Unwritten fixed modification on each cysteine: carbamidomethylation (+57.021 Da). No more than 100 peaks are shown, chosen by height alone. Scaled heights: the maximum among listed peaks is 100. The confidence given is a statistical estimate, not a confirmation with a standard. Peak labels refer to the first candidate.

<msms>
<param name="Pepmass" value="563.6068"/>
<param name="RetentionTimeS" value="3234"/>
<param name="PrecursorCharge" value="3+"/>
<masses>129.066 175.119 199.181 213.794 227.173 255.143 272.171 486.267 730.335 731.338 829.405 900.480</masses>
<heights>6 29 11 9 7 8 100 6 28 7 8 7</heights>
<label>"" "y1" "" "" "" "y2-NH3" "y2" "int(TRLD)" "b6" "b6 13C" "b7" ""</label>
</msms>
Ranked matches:
1. DETRLDVLASDSDPR, probable
Modifications: none; Elemental formula: C68H113N21O29; Intensity explained: 83%

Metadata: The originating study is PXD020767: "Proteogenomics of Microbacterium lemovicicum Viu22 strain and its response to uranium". Taxon: Microbacterium sp. LEw-1055. The sample: strain: Viu22. Protease used: trypsin. Instrument of acquisition: Q Exactive HF.